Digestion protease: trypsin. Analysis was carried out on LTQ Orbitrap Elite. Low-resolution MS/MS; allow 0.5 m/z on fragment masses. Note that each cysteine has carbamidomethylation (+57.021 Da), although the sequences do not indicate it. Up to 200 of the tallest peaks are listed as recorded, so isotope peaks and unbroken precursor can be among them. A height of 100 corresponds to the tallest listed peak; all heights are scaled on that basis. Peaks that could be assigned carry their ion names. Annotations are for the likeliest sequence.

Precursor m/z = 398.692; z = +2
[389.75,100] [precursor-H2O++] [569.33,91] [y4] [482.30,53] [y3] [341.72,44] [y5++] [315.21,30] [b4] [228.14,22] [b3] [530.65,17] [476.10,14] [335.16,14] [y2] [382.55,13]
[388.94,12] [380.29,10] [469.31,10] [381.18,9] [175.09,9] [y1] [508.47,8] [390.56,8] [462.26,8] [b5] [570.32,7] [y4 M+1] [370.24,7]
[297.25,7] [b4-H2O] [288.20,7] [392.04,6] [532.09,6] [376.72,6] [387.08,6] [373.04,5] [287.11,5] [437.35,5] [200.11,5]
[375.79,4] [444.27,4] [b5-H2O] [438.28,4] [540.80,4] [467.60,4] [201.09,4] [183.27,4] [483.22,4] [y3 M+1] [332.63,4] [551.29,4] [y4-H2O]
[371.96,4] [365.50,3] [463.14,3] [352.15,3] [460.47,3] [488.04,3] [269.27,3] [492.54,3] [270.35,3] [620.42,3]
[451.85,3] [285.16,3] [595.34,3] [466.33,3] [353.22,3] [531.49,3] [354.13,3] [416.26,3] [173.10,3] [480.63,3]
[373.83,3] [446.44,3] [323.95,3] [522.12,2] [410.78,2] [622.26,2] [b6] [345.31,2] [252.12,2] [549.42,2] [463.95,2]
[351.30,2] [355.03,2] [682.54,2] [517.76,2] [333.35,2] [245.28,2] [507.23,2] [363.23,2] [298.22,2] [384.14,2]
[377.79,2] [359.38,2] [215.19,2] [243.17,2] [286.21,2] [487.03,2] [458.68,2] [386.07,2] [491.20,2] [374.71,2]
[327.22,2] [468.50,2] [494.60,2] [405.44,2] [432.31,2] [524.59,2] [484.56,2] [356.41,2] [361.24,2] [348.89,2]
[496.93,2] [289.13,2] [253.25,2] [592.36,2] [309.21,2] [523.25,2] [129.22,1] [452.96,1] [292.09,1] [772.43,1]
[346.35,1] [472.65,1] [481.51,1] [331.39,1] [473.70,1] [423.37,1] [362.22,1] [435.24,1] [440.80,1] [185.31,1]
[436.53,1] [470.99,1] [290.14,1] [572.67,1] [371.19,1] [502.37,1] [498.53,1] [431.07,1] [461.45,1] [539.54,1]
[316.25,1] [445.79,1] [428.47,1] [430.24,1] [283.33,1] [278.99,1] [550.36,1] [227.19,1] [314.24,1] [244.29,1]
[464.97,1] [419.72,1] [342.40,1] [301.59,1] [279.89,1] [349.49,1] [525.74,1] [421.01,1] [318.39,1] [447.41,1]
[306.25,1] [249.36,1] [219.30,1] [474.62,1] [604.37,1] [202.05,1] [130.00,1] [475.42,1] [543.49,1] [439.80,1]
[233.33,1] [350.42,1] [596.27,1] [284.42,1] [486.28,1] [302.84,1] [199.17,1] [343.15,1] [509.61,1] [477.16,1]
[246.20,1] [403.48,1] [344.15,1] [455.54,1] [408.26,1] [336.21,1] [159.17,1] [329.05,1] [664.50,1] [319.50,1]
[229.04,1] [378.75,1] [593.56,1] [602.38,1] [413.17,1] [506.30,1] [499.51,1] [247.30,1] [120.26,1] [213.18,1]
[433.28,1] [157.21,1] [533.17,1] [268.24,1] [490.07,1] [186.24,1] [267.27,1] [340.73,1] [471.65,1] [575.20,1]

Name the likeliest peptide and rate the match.
GGLSFCR
ID confidence: confident, 99%

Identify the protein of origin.
Myosin-binding protein C, slow-type (Mybpc1, A0A571BEN1), residues 1107 to 1113.

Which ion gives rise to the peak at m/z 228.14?
m/z 228.14 is identified as b3, representing the first 3 residues (GGL), charge 1+.